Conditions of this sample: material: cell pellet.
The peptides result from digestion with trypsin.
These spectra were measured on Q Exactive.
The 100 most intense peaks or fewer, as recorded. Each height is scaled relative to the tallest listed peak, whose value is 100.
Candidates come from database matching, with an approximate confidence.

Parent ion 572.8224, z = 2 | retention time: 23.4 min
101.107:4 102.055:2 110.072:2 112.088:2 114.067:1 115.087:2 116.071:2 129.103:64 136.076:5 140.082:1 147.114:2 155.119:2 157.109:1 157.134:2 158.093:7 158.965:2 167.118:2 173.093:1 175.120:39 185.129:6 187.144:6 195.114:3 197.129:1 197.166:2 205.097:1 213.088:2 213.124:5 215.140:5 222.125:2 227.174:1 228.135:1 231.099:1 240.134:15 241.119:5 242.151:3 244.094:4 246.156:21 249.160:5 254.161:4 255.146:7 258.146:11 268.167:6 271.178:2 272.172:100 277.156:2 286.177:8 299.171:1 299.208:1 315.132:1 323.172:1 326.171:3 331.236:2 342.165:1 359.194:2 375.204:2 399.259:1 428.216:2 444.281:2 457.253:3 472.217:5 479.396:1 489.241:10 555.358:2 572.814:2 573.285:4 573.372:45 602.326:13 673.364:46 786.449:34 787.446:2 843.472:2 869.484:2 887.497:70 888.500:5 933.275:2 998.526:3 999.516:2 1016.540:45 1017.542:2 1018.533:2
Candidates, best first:
* KETIAINEAR, probability 99%
Modified residues: none
Calculated monoisotopic mass: 1143.6248 Da
Backbone bonds with an ion: 8 of 9
Protein match: Small ribosomal subunit protein uS2 (rpsB, A0A0B7GX46)
Protein positions: 168-177
Neutral mass: 1143.630 Da
Fragment annotation: 175.120 = y1+, 246.156 = y2+, 489.241 = y4+, 602.326 = y5+, 673.364 = y6+, 786.449 = y7+, 887.497 = y8+, 1016.540 = y9+, 258.146 = b2+, 359.194 = b3+, 157.109 = y1-H2O+, 158.093 = y1-NH3+, 472.217 = y4-NH3+, 869.484 = y8-H2O+, 998.526 = y9-H2O+, 999.516 = y9-NH3+, 240.134 = b2-H2O+, 241.119 = b2-NH3+, 342.165 = b3-NH3+, 101.107 = a1+, 157.134 = internal IA-CO, 185.129 = internal IA, 187.144 = internal TI-CO, 197.129 = internal TI-H2O, 213.088 = internal ET-H2O, 215.140 = internal TI, 228.135 = internal IN, 231.099 = internal ET, 244.094 = internal NE, 268.167 = internal TIA-H2O, 286.177 = internal TIA, 299.171 = internal AIN, 315.132 = internal NEA, 399.259 = internal TIAI, 428.216 = internal AINE, 102.055 = Imm-E, 112.088 = Imm-R-NH3, 787.446 = y7+ isotope, 888.500 = y8+ isotope, 1017.542 = y9+ isotope